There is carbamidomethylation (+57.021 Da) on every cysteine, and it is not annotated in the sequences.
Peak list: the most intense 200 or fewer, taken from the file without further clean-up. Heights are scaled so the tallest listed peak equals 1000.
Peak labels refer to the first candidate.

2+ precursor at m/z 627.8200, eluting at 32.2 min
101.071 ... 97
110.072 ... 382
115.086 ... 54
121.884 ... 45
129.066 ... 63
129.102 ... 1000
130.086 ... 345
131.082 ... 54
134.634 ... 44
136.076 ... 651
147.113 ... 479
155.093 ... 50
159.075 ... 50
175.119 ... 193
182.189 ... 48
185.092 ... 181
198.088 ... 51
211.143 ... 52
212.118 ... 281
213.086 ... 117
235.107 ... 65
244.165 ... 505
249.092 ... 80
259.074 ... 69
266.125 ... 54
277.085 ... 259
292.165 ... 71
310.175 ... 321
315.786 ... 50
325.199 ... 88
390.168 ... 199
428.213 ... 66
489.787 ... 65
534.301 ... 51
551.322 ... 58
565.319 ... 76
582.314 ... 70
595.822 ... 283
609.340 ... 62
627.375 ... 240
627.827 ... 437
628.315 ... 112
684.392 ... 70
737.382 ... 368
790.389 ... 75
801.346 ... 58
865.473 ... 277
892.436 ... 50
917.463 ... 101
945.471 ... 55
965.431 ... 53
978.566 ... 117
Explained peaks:
101.071	Q immonium
129.102	y1-H2O
130.086	y1-NH3
136.076	Y immonium
147.113	y1
213.086	b2-CH4SO
249.092	a2
259.074	b2-H2O
277.085	b2
292.165	y2-H2O
310.175	y2
390.168	b3
428.213	internal-ADQL
489.787	y8²⁺
534.301	y4-NH3
551.322	y4
595.822	p-CH4SO²⁺
627.827	p²⁺
737.382	y6
865.473	y7
945.471	b8
978.566	y8
Candidates:
1. M(+15.99)ELKADQLYK (prob. 90%)
Mods: oxidation on M1
Chemical formula: C55H91N13O18S
Monoisotopic mass: 1253.6326 Da
Mass error: -5.7 ppm
Explained intensity: 63%
Cleavages seen: 6 of 9
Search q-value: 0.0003
Stretches of unproven order: M1-E2, A5-D6, Q7-L8

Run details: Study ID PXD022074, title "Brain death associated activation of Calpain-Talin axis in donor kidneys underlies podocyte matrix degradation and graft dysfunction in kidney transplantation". Sample from Homo sapiens. Digestion: trypsin. The spectra were recorded on Q Exactive HF.